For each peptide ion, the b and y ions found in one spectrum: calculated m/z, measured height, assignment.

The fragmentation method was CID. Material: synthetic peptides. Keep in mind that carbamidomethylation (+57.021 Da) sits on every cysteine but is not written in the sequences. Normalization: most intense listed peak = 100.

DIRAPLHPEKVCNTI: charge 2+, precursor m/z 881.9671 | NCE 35
385.219 [3%] "b3";
456.257 [3%] "b4";
507.223 [3%] "y4";
579.325 [1%] "b10++";
606.292 [2%] "y5";
628.859 [3%] "b11++";
666.393 [13%] "b6";
689.861 [3%] "y12++";
708.874 [9%] "b12++";
734.387 [8%] "y6";
765.896 [8%] "b13++";
767.912 [10%] "y13++";
803.452 [69%] "b7";
816.420 [18%] "b14++";
824.454 [100%] "y14++";
863.429 [9%] "y7";
960.482 [49%] "y8";
1029.548 [9%] "b9";
1097.541 [7%] "y9";
1157.643 [9%] "b10";
1256.711 [10%] "b11";
1307.678 [4%] "y11";
1378.715 [3%] "y12"

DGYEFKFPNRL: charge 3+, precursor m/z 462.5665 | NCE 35
144.605 [1%] "y2++";
173.056 [5%] "b2";
250.153 [24%] "y4++";
288.203 [2%] "y2";
323.687 [15%] "y5++";
336.119 [7%] "b3";
370.666 [3%] "b6++";
387.735 [23%] "y6++";
402.246 [10%] "y3";
444.200 [28%] "b7++";
499.299 [89%] "y4";
525.790 [100%] "y8++";
607.322 [57%] "y9++";
612.230 [7%] "b5";
627.799 [3%] "b10++";
635.833 [22%] "y10++";
646.367 [42%] "y5";
740.325 [13%] "b6";
887.393 [5%] "b7"

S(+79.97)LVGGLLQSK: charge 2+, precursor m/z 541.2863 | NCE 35
234.145 [13%] "y2";
281.090 [7%] "b2";
351.711 [10%] "y7++";
362.203 [15%] "y3";
380.158 [61%] "b3";
401.245 [9%] "y8++";
437.180 [12%] "b4";
457.787 [2%] "y9++";
475.287 [24%] "y4";
494.201 [5%] "b5";
588.372 [11%] "y5";
607.285 [4%] "b6";
645.393 [22%] "y6";
702.414 [100%] "y7";
720.369 [2%] "b7";
801.483 [18%] "y8";
848.428 [6%] "b8";
935.460 [4%] "b9"

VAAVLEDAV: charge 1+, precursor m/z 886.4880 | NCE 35
341.218 [2%] "b4";
454.302 [6%] "b5";
546.277 [8%] "y5";
583.345 [13%] "b6";
645.345 [4%] "y6";
698.372 [34%] "b7";
716.383 [5%] "y7";
769.409 [100%] "b8";
787.420 [4%] "y8"

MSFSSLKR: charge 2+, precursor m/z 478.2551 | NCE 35
175.119 [13%] "y1";
219.080 [15%] "b2";
252.169 [2%] "y4++";
295.685 [6%] "y5++";
303.214 [11%] "y2";
366.148 [5%] "b3";
369.219 [100%] "y6++";
391.199 [2%] "b7++";
412.735 [91%] "y7++";
416.298 [15%] "y3";
453.180 [7%] "b4";
503.330 [37%] "y4";
540.212 [1%] "b5";
590.362 [73%] "y5";
653.296 [3%] "b6";
737.430 [76%] "y6";
781.391 [4%] "b7";
824.462 [51%] "y7"

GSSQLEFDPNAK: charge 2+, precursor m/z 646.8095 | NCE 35
218.150 [2%] "y2";
332.193 [1%] "y3";
360.151 [4%] "b4";
410.695 [4%] "y7++";
429.246 [68%] "y4";
467.237 [2%] "y8++";
473.235 [24%] "b5";
531.267 [12%] "y9++";
544.273 [47%] "y5";
574.783 [17%] "y10++";
602.278 [29%] "b6";
618.299 [10%] "y11++";
691.341 [72%] "y6";
749.346 [22%] "b7";
820.384 [100%] "y7";
864.373 [35%] "b8";
933.468 [42%] "y8";
961.426 [2%] "b9";
1061.526 [3%] "y9";
1075.469 [5%] "b10";
1146.506 [8%] "b11";
1148.558 [1%] "y10"

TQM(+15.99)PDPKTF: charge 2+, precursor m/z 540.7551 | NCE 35
166.086 [3%] "y1";
230.114 [50%] "b2";
267.134 [10%] "y2";
377.149 [32%] "b3";
395.229 [2%] "y3";
407.692 [4%] "b7++";
426.202 [16%] "y7++";
458.216 [13%] "b8++";
474.202 [12%] "b4";
490.231 [3%] "y8++";
492.282 [100%] "y4";
589.229 [63%] "b5";
607.309 [2%] "y5";
686.281 [4%] "b6";
704.361 [82%] "y6";
814.376 [17%] "b7";
851.397 [55%] "y7";
915.424 [6%] "b8"

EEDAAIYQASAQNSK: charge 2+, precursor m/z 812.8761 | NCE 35
348.188 [8%] "y3";
374.119 [2%] "b3";
445.157 [1%] "b4";
476.246 [10%] "y4";
498.741 [29%] "y9++";
516.194 [12%] "b5";
547.283 [26%] "y5";
590.801 [2%] "y11++";
626.320 [2%] "y12++";
629.278 [30%] "b6";
634.315 [44%] "y6";
683.833 [2%] "y13++";
705.353 [32%] "y7";
748.355 [2%] "y14++";
792.341 [17%] "b7";
833.411 [32%] "y8";
920.400 [11%] "b8";
991.437 [23%] "b9";
996.474 [100%] "y9";
1078.469 [12%] "b10";
1109.559 [30%] "y10";
1149.506 [7%] "b11";
1180.596 [11%] "y11";
1251.633 [3%] "y12";
1277.564 [11%] "b12";
1366.660 [2%] "y13";
1391.607 [4%] "b13";
1478.639 [3%] "b14"

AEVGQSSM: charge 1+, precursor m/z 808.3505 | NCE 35
237.090 [1%] "y2";
300.155 [9%] "b3";
324.122 [6%] "y3";
357.177 [4%] "b4";
452.181 [5%] "y4";
485.235 [52%] "b5";
509.202 [32%] "y5";
572.267 [54%] "b6";
608.271 [100%] "y6";
659.299 [35%] "b7"

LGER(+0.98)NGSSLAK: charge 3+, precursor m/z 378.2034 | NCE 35
147.113 [1%] "y1";
171.113 [4%] "b2";
229.124 [3%] "b4++";
286.145 [36%] "b5++";
300.155 [1%] "b3";
331.234 [1%] "y3";
338.685 [3%] "y7++";
417.227 [4%] "y8++";
418.266 [2%] "y4";
458.230 [7%] "b9++";
481.749 [37%] "y9++";
505.298 [1%] "y5";
510.259 [100%] "y10++";
562.320 [20%] "y6"

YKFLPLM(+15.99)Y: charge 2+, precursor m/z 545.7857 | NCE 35
182.081 [16%] "y1";
276.663 [2%] "b4++";
292.166 [6%] "b2";
329.117 [37%] "y2";
381.731 [3%] "b6++";
439.234 [4%] "b3";
442.201 [17%] "y3";
455.249 [42%] "b7++";
464.254 [3%] "y7++";
539.253 [100%] "y4";
552.318 [63%] "b4";
649.371 [9%] "b5";
652.337 [3%] "y5";
762.455 [27%] "b6";
799.406 [7%] "y6";
909.490 [28%] "b7"

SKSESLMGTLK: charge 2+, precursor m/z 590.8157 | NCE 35
216.134 [18%] "b2";
260.197 [4%] "y2";
303.166 [4%] "b3";
331.699 [5%] "y6++";
361.245 [2%] "y3";
375.215 [1%] "y7++";
418.266 [8%] "y4";
432.209 [8%] "b4";
461.221 [2%] "b9++";
519.241 [2%] "b5";
547.300 [7%] "y10++";
549.307 [10%] "y5";
632.325 [3%] "b6";
662.391 [6%] "y6";
749.423 [35%] "y7";
763.365 [5%] "b7";
820.387 [2%] "b8";
878.465 [19%] "y8";
921.435 [4%] "b9";
965.497 [100%] "y9";
1034.519 [8%] "b10"

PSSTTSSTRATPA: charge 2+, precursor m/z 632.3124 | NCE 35
185.092 [2%] "b2";
187.108 [10%] "y2";
272.124 [3%] "b3";
288.155 [5%] "y3";
373.172 [3%] "b4";
453.220 [6%] "b9++";
474.219 [1%] "b5";
488.738 [6%] "b10++";
515.294 [3%] "y5";
539.262 [43%] "b11++";
561.251 [5%] "b6";
583.786 [16%] "y12++";
587.789 [7%] "b12++";
616.341 [14%] "y6";
703.373 [4%] "y7";
790.405 [24%] "y8";
891.453 [14%] "y9";
905.432 [5%] "b9";
976.469 [5%] "b10";
992.501 [4%] "y10";
1077.517 [100%] "b11";
1079.533 [16%] "y11";
1166.565 [3%] "y12"